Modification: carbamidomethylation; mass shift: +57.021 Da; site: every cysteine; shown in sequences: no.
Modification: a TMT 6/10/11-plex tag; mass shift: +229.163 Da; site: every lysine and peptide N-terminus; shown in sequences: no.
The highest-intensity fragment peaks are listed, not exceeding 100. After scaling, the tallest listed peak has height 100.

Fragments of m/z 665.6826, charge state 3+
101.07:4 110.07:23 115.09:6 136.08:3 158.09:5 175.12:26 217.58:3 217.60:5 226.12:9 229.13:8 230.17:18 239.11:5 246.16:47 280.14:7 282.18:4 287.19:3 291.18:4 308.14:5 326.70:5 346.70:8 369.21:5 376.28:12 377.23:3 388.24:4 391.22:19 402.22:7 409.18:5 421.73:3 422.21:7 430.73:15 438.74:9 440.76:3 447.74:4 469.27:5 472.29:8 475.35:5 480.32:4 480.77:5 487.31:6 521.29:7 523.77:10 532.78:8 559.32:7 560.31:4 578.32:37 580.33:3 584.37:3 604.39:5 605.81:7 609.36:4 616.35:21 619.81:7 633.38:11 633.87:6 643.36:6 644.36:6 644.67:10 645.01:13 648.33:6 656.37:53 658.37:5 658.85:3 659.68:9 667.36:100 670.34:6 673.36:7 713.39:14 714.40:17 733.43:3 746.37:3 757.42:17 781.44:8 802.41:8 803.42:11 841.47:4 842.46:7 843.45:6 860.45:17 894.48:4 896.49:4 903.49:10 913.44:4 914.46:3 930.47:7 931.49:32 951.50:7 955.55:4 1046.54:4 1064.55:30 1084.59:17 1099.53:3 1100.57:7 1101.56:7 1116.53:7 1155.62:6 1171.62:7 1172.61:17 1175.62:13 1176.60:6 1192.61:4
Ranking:
  GFSGPQGAP[+15.9949]GHTPIAEAR (prob. 0.90)
Formula: C84[13C]4H136N25[15N]O27 | Monoisotopic mass: 1994.0173 Da | Mass error: +4.4 ppm | Intensity explained: 47% | Backbone bonds with an ion: 13 of 17 | Observed mass: 1994.026 Da | Residues whose order the peaks leave open: F2-S3, P5-Q6, I14-E16
Assignments: 101.07 -> immonium Q | 110.07 -> immonium H | 158.09 -> y1-NH3+ | 175.12 -> y1+ | 226.12 -> internal PQ | 229.13 -> y2-NH3+ | 230.17 -> cleaved tag | 239.11 -> internal HT | 246.16 -> y2+ | 287.19 -> b1+ | 308.14 -> internal P[+15.9949]GH | 409.18 -> internal P[+15.9949]GHT | 438.74 -> y8-H2O++ | 447.74 -> y8++ | 521.29 -> b3+ | 523.77 -> y10-H2O++ | 532.78 -> y10++ | 559.32 -> y5+ | 560.31 -> b4-H2O+ | 578.32 -> b4+ | 619.81 -> b11++ | 656.37 -> y6+ | 659.68 -> precursor-H2O+++ | 670.34 -> b12++ | 757.42 -> y7+ | 802.41 -> b15-NH3++ | 803.42 -> b6+ | 860.45 -> b7+ | 894.48 -> y8+ | 903.49 -> a8+ | 914.46 -> b8-NH3+ | 931.49 -> b8+ | 951.50 -> y9+ | 1046.54 -> y10-H2O+ | 1064.55 -> y10+ | 1101.56 -> b10+ | 1192.61 -> y12+

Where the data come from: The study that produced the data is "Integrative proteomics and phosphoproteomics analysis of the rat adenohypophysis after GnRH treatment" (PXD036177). The sample was prepared from Rattus norvegicus. Sample conditions: material: adenohypophysis; multiplexed conditions: negative control and GnRH (gonadorelin) treated. Digested with trypsin. Fragmentation by HCD; spectra measured on Q Exactive HF.